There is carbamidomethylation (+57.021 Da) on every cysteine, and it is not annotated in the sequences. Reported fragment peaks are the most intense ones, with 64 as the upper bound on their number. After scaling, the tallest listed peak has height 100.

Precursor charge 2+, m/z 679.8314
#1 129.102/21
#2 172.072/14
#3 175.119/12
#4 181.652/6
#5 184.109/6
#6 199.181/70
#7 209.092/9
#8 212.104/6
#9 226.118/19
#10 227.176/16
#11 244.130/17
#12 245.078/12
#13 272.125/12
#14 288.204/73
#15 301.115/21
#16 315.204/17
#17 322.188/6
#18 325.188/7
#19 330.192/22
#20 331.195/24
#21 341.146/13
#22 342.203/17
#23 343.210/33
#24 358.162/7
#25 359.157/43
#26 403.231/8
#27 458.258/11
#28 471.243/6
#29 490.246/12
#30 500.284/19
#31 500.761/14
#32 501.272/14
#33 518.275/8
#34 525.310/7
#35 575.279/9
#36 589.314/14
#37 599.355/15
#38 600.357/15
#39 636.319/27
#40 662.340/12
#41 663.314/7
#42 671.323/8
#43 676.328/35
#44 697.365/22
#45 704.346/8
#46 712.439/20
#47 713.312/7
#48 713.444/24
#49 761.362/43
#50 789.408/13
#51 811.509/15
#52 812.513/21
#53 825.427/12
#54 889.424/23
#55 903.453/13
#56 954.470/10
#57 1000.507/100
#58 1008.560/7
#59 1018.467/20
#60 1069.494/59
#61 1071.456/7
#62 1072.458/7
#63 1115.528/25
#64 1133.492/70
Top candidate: DKDPNLTGDDIR (99%)
PTMs: none
Elemental formula: C55H91N17O23
Monoisotopic mass: 1357.6474 Da
Matched intensity: 33%
Cleavages seen: 9 of 11
Protein: DNA gyrase subunit B (gyrB, P9WG45)
Neutral mass: 1357.648 Da
Residues the ladder does not order: D1-K2, G8-D9
Interpreted peaks:
175.119 y1
226.118 b2-18
244.130 b2
288.204 y2
325.188 internal PNL
341.146 b3-18
359.157 b3
403.231 y3
500.761 y9^2
575.279 y5
671.323 parent-17^2
676.328 y6
789.408 y7
903.453 y8
1000.507 y9
1071.456 b10
1072.458 b10 iso1
1115.528 y10
Further peaks fit a co-eluting peptide: IIDEQGDVM(ox)PAR, charge 2, m/z 680.33; its peaks: b2 227.176, b3 342.203, y3 343.210, b4 471.243, y4 490.246, y5 589.314, y7 761.362, y8 889.424, y9 1018.467, y10 1133.492

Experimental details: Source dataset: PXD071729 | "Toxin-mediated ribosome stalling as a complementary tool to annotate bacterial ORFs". The sample was sourced from Mycobacterium tuberculosis H37Rv. Proteins were cut into peptides with trypsin. The measurements were made on Orbitrap Eclipse.